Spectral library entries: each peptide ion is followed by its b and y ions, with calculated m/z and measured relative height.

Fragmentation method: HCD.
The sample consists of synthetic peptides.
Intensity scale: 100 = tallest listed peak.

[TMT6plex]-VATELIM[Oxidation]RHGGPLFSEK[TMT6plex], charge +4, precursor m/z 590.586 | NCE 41
<pre>
mass=329.239 intensity=14 ion=b1
mass=376.276 intensity=89 ion=y1
mass=400.276 intensity=11 ion=b2
mass=432.915 intensity=11 ion=b9+++
mass=451.922 intensity=25 ion=b10+++
mass=470.929 intensity=39 ion=b11+++
mass=501.323 intensity=15 ion=b3
mass=503.280 intensity=5 ion=b12+++
mass=505.318 intensity=44 ion=y2
mass=580.339 intensity=10 ion=b8++
mass=592.350 intensity=100 ion=y3
mass=630.366 intensity=62 ion=b4
mass=677.379 intensity=7 ion=b10++
mass=678.883 intensity=3 ion=y10++
mass=705.890 intensity=60 ion=b11++
mass=739.419 intensity=45 ion=y4
mass=743.450 intensity=28 ion=b5
mass=754.416 intensity=7 ion=b12++
mass=810.958 intensity=4 ion=b13++
mass=852.503 intensity=10 ion=y5
mass=856.534 intensity=7 ion=b6
</pre>

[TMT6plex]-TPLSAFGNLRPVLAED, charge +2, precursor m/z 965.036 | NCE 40
<pre>
mass=263.087 intensity=3 ion=y2
mass=331.218 intensity=100 ion=b1
mass=428.271 intensity=2 ion=b2
mass=447.209 intensity=3 ion=y4
mass=541.355 intensity=15 ion=b3
mass=628.387 intensity=15 ion=b4
mass=643.330 intensity=11 ion=y6
mass=643.875 intensity=6 ion=b10++
mass=699.424 intensity=17 ion=b5
mass=798.477 intensity=2 ion=b13++
mass=799.431 intensity=6 ion=y7
mass=846.492 intensity=9 ion=b6
mass=898.517 intensity=3 ion=b15++
mass=903.514 intensity=7 ion=b7
mass=912.515 intensity=7 ion=y8
mass=1017.557 intensity=12 ion=b8
mass=1026.558 intensity=3 ion=y9
mass=1083.579 intensity=10 ion=y10
mass=1130.641 intensity=4 ion=b9
mass=1230.648 intensity=11 ion=y11
mass=1301.685 intensity=12 ion=y12
mass=1388.717 intensity=16 ion=y13
mass=1501.801 intensity=5 ion=y14
mass=1598.854 intensity=33 ion=y15
</pre>

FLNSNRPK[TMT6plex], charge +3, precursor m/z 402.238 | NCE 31
<pre>
mass=261.160 intensity=3 ion=b2
mass=372.240 intensity=2 ion=y4++
mass=376.276 intensity=2 ion=y1
mass=415.756 intensity=12 ion=y5++
mass=472.777 intensity=100 ion=y6++
mass=529.319 intensity=40 ion=y7++
</pre>

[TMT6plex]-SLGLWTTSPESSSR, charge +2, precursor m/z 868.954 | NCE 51
<pre>
mass=175.119 intensity=39 ion=y1
mass=262.151 intensity=10 ion=y2
mass=317.202 intensity=91 ion=b1
mass=349.183 intensity=6 ion=y3
mass=430.286 intensity=37 ion=b2
mass=436.215 intensity=17 ion=y4
mass=487.308 intensity=100 ion=b3
mass=565.258 intensity=1 ion=y5
mass=600.392 intensity=41 ion=b4
mass=662.310 intensity=7 ion=y6
mass=749.342 intensity=3 ion=y7
mass=786.471 intensity=6 ion=b5
mass=850.390 intensity=2 ion=y8
mass=887.519 intensity=2 ion=b6
</pre>

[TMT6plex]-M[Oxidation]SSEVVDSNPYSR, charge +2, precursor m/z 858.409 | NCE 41
<pre>
mass=175.119 intensity=40 ion=y1
mass=262.151 intensity=9 ion=y2
mass=377.206 intensity=5 ion=b1
mass=425.214 intensity=2 ion=y3
mass=464.238 intensity=2 ion=b2
mass=522.267 intensity=28 ion=y4
mass=551.270 intensity=1 ion=b3
mass=636.310 intensity=9 ion=y5
mass=680.312 intensity=8 ion=b4
mass=723.342 intensity=100 ion=y6
mass=779.381 intensity=7 ion=b5
mass=838.369 intensity=9 ion=y7
mass=878.449 intensity=2 ion=b6
mass=937.437 intensity=7 ion=y8
mass=993.476 intensity=2 ion=b7
mass=1036.506 intensity=9 ion=y9
mass=1165.548 intensity=6 ion=y10
mass=1194.551 intensity=1 ion=b9
mass=1252.580 intensity=15 ion=y11
mass=1339.612 intensity=13 ion=y12
</pre>

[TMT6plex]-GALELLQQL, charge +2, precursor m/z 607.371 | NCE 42
<pre>
mass=132.102 intensity=5 ion=y1
mass=260.160 intensity=3 ion=y2
mass=287.192 intensity=3 ion=b1
mass=358.229 intensity=13 ion=b2
mass=471.313 intensity=17 ion=b3
mass=600.355 intensity=100 ion=b4
mass=713.440 intensity=52 ion=b5
mass=826.524 intensity=11 ion=b6
mass=954.582 intensity=2 ion=b7
</pre>

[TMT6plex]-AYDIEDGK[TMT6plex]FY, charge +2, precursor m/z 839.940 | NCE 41
<pre>
mass=182.081 intensity=2 ion=y1
mass=301.207 intensity=31 ion=b1
mass=464.271 intensity=12 ion=b2
mass=579.298 intensity=100 ion=b3
mass=675.869 intensity=2 ion=b8++
mass=686.407 intensity=5 ion=y3
mass=692.382 intensity=12 ion=b4
mass=743.429 intensity=24 ion=y4
mass=821.424 intensity=12 ion=b5
mass=858.456 intensity=6 ion=y5
mass=936.451 intensity=19 ion=b6
mass=987.498 intensity=6 ion=y6
mass=993.473 intensity=5 ion=b7
mass=1100.583 intensity=4 ion=y7
mass=1215.609 intensity=2 ion=y8
</pre>

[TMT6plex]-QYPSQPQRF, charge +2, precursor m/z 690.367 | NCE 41
<pre>
mass=322.187 intensity=16 ion=y2
mass=358.229 intensity=100 ion=b1
mass=521.292 intensity=72 ion=b2
mass=547.299 intensity=24 ion=y4
mass=705.377 intensity=28 ion=b4
mass=762.389 intensity=15 ion=y6
mass=833.435 intensity=42 ion=b5
mass=859.442 intensity=70 ion=y7
mass=1022.505 intensity=44 ion=y8
mass=1058.547 intensity=9 ion=b7
</pre>

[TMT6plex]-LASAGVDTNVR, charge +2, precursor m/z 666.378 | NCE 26
<pre>
mass=175.119 intensity=29 ion=y1
mass=274.187 intensity=3 ion=y2
mass=343.254 intensity=37 ion=b1
mass=388.230 intensity=2 ion=y3
mass=414.291 intensity=22 ion=b2
mass=489.278 intensity=100 ion=y4
mass=501.323 intensity=11 ion=b3
mass=572.361 intensity=13 ion=b4
mass=604.305 intensity=5 ion=y5
mass=629.382 intensity=7 ion=b5
mass=728.450 intensity=14 ion=b6
mass=760.395 intensity=13 ion=y7
mass=831.432 intensity=9 ion=y8
mass=843.477 intensity=87 ion=b7
mass=918.464 intensity=21 ion=y9
mass=989.501 intensity=40 ion=y10
mass=1058.568 intensity=15 ion=b9
mass=1157.636 intensity=17 ion=b10
</pre>

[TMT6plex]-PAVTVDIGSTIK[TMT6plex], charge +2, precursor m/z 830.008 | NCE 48
<pre>
mass=327.223 intensity=6 ion=b1
mass=376.276 intensity=45 ion=y1
mass=398.260 intensity=100 ion=b2
mass=489.360 intensity=14 ion=y2
mass=497.328 intensity=48 ion=b3
mass=590.407 intensity=5 ion=y3
mass=598.376 intensity=26 ion=b4
mass=677.440 intensity=3 ion=y4
mass=697.445 intensity=6 ion=b5
mass=734.461 intensity=5 ion=y5
mass=812.472 intensity=32 ion=b6
mass=847.545 intensity=4 ion=y6
mass=925.556 intensity=2 ion=b7
mass=1069.609 intensity=2 ion=b9
</pre>

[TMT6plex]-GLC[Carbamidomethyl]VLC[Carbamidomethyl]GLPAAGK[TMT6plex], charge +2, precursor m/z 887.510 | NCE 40
<pre>
mass=287.192 intensity=37 ion=b1
mass=376.276 intensity=28 ion=y1
mass=400.276 intensity=44 ion=b2
mass=433.297 intensity=37 ion=y2
mass=504.334 intensity=34 ion=y3
mass=560.306 intensity=96 ion=b3
mass=575.371 intensity=10 ion=y4
mass=659.375 intensity=59 ion=b4
mass=672.424 intensity=100 ion=y5
mass=772.459 intensity=34 ion=b5
mass=785.508 intensity=6 ion=y6
mass=842.530 intensity=11 ion=y7
mass=932.490 intensity=23 ion=b6
mass=989.511 intensity=39 ion=b7
mass=1002.560 intensity=10 ion=y8
mass=1102.595 intensity=15 ion=b8
mass=1115.644 intensity=5 ion=y9
mass=1214.713 intensity=1 ion=y10
mass=1270.685 intensity=2 ion=b10
mass=1374.744 intensity=1 ion=y11
</pre>

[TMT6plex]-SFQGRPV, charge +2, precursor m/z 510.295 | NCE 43
<pre>
mass=215.139 intensity=100 ion=y2
mass=317.202 intensity=31 ion=b1
mass=371.240 intensity=4 ion=y3
mass=403.230 intensity=46 ion=b5++
mass=428.262 intensity=8 ion=y4
mass=451.756 intensity=6 ion=b6++
mass=464.271 intensity=49 ion=b2
mass=556.320 intensity=8 ion=y5
mass=592.329 intensity=37 ion=b3
mass=649.351 intensity=37 ion=b4
mass=703.389 intensity=11 ion=y6
</pre>

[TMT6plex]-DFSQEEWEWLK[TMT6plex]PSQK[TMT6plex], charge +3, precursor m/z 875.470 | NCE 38
<pre>
mass=344.713 intensity=1 ion=y4++
mass=345.197 intensity=83 ion=b1
mass=376.276 intensity=47 ion=y1
mass=492.266 intensity=21 ion=b2
mass=504.334 intensity=14 ion=y2
mass=523.342 intensity=13 ion=y5++
mass=579.298 intensity=18 ion=b3
mass=579.884 intensity=5 ion=y6++
mass=591.366 intensity=16 ion=y3
mass=672.924 intensity=9 ion=y7++
mass=688.419 intensity=100 ion=y4
mass=707.356 intensity=21 ion=b4
mass=737.445 intensity=1 ion=y8++
mass=830.485 intensity=2 ion=y9++
mass=836.399 intensity=26 ion=b5
mass=965.441 intensity=37 ion=b6
mass=968.996 intensity=5 ion=b11++
mass=1045.677 intensity=8 ion=y5
mass=1151.521 intensity=13 ion=b7
mass=1158.761 intensity=3 ion=y6
mass=1280.563 intensity=21 ion=b8
mass=1344.840 intensity=2 ion=y7
mass=1466.643 intensity=6 ion=b9
mass=1579.727 intensity=3 ion=b10
</pre>